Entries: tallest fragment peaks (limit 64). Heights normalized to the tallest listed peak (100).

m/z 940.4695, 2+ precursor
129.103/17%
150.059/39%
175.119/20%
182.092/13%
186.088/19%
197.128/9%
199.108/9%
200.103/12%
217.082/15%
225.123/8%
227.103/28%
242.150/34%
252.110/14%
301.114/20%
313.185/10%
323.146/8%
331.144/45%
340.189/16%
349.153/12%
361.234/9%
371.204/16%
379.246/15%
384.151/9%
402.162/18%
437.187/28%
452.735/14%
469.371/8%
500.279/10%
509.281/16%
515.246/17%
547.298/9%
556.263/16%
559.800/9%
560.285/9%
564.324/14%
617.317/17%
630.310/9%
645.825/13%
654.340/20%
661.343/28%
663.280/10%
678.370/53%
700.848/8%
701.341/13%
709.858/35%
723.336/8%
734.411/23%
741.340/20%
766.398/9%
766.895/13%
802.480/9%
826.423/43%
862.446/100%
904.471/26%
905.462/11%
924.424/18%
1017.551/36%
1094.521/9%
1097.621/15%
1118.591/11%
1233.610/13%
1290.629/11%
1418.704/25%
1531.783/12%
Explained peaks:
ion	m/z
b(6)	678.370
y(3)-18	331.144
y(1)	150.059
b(9)	1017.551
b(13)^2+	709.858
b(6)-17	661.343
internal-HNAN	437.187
b(8)	904.471
b(13)	1418.704
internal-DGQ	301.114
internal-TDGQ	402.162
b(11)^2+	617.317
internal-PELTD	556.263
b(9)^2+	509.281
internal-PEL	340.189
b(3)	379.246
b(5)	564.324
b(8)^2+	452.735
b(12)^2+	645.825
b(14)^2+ isotope	766.895
b(13)-17^2+	701.341
b(11)	1233.610
b(14)	1531.783
y(3)	349.153
b(10)	1118.591
b(12)	1290.629
b(9)-18^2+	500.279
internal-IQA	313.185
b(3)-18	361.234
b(14)^2+	766.398
b(5)-17	547.298
b(10)^2+	559.800
b(13)-18^2+	700.848
internal-HNA	323.146
Proposed sequence: KIHNANPELTDGQIQAM
Est. probability: 0.99
Mods: none
Formula: C79H130N24O27S
Bond coverage: 11 of 16
Precursor neutral mass: 1878.924 Da

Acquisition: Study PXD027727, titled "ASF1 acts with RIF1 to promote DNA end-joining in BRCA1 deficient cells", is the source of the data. Biological source: Homo sapiens. Experimental condition: strain: HEK293T; material: cells; genotype: SFB tag knock-in at endogenous RIF1 N-terminus; treatment: bait: SFB-RIF1; extract: soluble fraction, tandem affinity purification. Peptides were produced with trypsin as the protease. Instrument = Q Exactive HF; fragmentation = HCD.